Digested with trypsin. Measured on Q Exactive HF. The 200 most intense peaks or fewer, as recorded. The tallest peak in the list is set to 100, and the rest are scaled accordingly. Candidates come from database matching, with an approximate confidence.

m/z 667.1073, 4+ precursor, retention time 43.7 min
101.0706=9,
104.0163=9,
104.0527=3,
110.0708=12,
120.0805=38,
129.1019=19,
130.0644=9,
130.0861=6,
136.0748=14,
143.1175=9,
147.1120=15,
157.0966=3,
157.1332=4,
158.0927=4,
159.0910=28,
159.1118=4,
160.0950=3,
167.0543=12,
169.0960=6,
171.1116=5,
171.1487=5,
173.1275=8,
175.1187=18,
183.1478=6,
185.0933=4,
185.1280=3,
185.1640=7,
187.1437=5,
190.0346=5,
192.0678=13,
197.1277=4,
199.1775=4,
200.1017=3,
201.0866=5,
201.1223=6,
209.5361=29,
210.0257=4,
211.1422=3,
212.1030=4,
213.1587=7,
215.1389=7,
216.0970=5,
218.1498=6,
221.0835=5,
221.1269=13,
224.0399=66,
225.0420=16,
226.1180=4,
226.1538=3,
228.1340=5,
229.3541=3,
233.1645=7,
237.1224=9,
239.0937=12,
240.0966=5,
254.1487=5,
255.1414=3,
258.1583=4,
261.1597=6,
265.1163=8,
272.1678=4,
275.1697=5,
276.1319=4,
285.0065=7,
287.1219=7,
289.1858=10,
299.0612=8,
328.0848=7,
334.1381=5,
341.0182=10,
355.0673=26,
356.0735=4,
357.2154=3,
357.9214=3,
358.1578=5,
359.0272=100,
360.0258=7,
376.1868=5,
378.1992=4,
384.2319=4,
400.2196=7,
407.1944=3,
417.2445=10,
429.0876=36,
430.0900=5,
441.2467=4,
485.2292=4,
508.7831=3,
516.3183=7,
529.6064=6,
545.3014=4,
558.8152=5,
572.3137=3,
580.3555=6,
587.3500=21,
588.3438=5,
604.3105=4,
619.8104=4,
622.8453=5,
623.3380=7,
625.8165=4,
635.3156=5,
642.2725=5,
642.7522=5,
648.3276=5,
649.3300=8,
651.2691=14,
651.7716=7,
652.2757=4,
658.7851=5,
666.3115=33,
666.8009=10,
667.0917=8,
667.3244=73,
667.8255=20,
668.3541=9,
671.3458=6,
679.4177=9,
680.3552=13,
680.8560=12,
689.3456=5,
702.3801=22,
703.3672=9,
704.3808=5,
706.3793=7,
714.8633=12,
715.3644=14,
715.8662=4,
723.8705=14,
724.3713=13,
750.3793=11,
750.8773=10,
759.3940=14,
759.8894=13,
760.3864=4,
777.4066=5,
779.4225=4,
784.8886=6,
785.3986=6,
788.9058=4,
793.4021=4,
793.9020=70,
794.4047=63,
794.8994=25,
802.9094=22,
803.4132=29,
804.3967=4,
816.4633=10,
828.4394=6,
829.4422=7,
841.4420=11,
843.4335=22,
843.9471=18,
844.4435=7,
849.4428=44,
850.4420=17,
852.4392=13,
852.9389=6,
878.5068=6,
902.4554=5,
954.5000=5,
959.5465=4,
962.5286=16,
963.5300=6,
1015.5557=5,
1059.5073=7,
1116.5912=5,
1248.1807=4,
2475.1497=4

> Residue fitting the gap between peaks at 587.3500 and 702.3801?
A gap of 115.0301 fits aspartate (D), residue mass 115.0269.

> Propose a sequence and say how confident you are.
NRIPVVAQHTGADSASVIFDAVQAAK
P(correct): 99%
Competing matches: none in contention

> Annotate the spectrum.
b16-H2O²⁺ 793.9020
b16-H2O²⁺ M+1 794.4047
y8 849.4428
Imm-F 120.0805
b16²⁺ M+1 803.4132
b16-H2O²⁺ M+2 794.8994
b17-H2O²⁺ 843.4335
y7 702.3801
b16²⁺ 802.9094
y6 587.3500
y1-H2O 129.1019
y8 M+1 850.4420
y9 962.5286
y1 147.1120
b14-NH3²⁺ 715.3644
b15²⁺ 759.3940
b14²⁺ 723.8705
b14²⁺ M+1 724.3713
b17²⁺ 852.4392
b15²⁺ M+1 759.8894
b13²⁺ 680.3552
Imm-H 110.0708
b13²⁺ M+1 680.8560
b14-H2O²⁺ 714.8633
y3 289.1858
y4 417.2445
b6 679.4177
Imm-Q 101.0706
y5 516.3183
y4-NH3 400.2196
y9 M+1 963.5300
y2 218.1498
b13-H2O²⁺ 671.3458
b5 580.3555
b17²⁺ M+1 852.9389
b8 878.5068
y1-NH3 130.0861
y2-NH3 201.1223
b10²⁺ 558.8152
int(FDA) 334.1381
int(IFD) 376.1868
b12²⁺ 622.8453
b14-NH3²⁺ M+1 715.8662
b15²⁺ M+2 760.3864
b3 384.2319

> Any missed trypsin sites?
1, located after R2.

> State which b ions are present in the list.
b3, b5, b6, b8, b10, b12, b13, b14, b15, b16 and b17.

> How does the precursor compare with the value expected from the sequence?
m/z (calc) = 667.1069; error = +0.6 ppm.